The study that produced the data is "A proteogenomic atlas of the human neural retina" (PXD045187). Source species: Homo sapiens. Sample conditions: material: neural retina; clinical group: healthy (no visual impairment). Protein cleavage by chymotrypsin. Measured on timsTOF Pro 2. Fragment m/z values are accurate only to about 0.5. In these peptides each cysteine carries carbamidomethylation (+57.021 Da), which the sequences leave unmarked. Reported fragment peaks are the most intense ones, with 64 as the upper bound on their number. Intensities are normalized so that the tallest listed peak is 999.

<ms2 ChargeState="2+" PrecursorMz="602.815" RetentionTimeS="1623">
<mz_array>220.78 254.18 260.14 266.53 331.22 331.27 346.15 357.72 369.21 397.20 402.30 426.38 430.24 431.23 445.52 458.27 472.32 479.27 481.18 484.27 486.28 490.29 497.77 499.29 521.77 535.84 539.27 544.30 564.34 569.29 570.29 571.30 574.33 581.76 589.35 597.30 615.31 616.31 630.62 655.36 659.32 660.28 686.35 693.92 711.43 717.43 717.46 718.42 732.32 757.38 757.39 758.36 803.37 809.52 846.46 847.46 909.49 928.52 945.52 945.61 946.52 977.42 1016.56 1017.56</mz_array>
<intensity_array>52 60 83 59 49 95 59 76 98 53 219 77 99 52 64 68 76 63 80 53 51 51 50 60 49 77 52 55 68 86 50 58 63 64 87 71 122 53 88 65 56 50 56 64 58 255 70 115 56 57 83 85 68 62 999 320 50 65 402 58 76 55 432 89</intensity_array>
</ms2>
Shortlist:
1. GMAVEDTVAAKL	95%
Modifications: none; Molecular formula: C51H89N13O18S; Theoretical neutral mass: 1203.6169 Da; Share of listed intensity explained: 48%; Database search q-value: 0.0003; Protein match: Ketimine reductase mu-crystallin (CRYM, Q14894); Location: 294-305; Organism: Homo sapiens; Precursor neutral mass: 1203.615 Da; Stretches of unproven order: D6-V8, A10-L12
Peak identities: 260.14 b3 or y2 | 331.27 y3 | 402.30 y4 | 574.33 y11(2+) | 686.35 b7-H2O | 717.43 y7 | 803.37 b8 | 846.46 y8 | 847.46 y8 13C | 928.52 y9-NH3 | 945.52 y9 | 1016.56 y10 | 1017.56 y10 13C